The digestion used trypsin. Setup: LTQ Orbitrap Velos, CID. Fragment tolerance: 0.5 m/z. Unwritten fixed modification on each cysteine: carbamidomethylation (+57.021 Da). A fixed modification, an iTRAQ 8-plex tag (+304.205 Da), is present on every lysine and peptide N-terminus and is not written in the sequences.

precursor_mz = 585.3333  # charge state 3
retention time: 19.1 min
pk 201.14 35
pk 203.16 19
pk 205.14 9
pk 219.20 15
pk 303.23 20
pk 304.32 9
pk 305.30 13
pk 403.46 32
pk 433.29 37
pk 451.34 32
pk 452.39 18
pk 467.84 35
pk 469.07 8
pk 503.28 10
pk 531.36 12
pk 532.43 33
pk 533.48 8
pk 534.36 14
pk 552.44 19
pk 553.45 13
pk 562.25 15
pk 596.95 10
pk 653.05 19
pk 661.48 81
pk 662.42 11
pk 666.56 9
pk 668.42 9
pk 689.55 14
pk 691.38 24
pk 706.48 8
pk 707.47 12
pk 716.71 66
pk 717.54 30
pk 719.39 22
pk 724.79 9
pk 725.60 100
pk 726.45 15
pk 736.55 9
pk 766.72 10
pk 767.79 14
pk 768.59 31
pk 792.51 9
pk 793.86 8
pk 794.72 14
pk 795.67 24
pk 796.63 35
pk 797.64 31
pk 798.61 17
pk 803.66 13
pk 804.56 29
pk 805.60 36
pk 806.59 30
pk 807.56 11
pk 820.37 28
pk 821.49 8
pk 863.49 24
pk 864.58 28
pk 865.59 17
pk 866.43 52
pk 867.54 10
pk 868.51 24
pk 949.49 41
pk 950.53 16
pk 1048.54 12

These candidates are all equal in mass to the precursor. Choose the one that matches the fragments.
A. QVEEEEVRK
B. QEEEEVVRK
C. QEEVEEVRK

QEEEEVVRK, option B. Number of matched b and y ions: 7 for A, 15 for B and 10 for C.

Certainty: confident, 99%
Fragment matches: y4 2+ (403.46); b1 (433.29); y1 (451.34); y5 2+ (467.84); y6 2+ (532.43); a2 (534.36); b2 (562.25); y7 2+ (596.95); y8 2+ (661.48); b3 (691.38); y3 (706.48); y4 (805.60); b4 (820.37); b4 M+1 (821.49); b5 (949.49); b5 M+1 (950.53); b6 (1048.54)